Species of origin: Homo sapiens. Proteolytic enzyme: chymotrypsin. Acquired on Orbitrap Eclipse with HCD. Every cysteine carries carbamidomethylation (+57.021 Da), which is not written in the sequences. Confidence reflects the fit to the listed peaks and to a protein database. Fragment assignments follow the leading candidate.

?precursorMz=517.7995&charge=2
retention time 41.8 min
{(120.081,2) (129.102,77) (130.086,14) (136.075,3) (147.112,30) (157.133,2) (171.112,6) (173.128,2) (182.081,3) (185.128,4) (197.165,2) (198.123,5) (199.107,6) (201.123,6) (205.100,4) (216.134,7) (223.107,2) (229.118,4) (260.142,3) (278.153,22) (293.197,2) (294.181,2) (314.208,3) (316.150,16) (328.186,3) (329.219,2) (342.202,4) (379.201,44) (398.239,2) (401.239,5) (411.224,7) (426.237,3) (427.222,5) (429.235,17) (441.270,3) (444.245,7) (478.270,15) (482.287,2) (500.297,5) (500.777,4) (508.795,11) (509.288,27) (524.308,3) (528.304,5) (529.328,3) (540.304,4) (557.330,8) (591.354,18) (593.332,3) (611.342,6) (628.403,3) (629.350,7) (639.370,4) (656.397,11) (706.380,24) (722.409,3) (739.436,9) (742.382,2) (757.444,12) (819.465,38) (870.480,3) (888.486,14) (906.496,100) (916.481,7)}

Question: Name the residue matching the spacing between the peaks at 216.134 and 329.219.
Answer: A gap of 113.085 fits leucine or isoleucine (L/I), residue mass 113.084.

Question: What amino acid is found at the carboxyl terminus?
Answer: K, lysine.

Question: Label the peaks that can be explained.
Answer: 129.102 (y1-H2O); 130.086 (y1-NH3); 147.112 (y1); 173.128 (internal SL-CO); 198.123 (b2-H2O); 199.107 (b2-NH3); 201.123 (internal SL); 216.134 (b2); 229.118 (internal LD); 260.142 (y2-H2O); 278.153 (y2); 314.208 (internal LVT); 316.150 (internal SLD); 328.186 (internal DLV); 329.219 (b3); 342.202 (internal LDL); 379.201 (y3); 426.237 (b4-H2O); 427.222 (b4-NH3); 429.235 (internal SLDL); 441.270 (internal LDLV); 444.245 (b4); 478.270 (y4); 508.795 (precursor-H2O^2); 509.288 (precursor-NH3^2); 540.304 (b5-NH3); 557.330 (b5); 591.354 (y5); 628.403 (a6); 639.370 (b6-NH3); 656.397 (b6); 706.380 (y6); 739.436 (b7-H2O); 757.444 (b7); 819.465 (y7); 870.480 (b8-H2O); 888.486 (b8); 906.496 (y8)

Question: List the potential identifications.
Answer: KSLDLVTMK - 0.99

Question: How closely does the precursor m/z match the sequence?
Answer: m/z (calc) = 517.7994; error = +0.3 ppm.

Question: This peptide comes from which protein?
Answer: Septin-6 (SEPTIN6, Q14141), residues 163 to 171; it is shared, with other genes numbering 2.

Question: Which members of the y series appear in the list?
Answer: y1, y2, y3, y4, y5, y6, y7 and y8.

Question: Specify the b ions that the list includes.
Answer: b2, b3, b4, b5, b6, b7 and b8.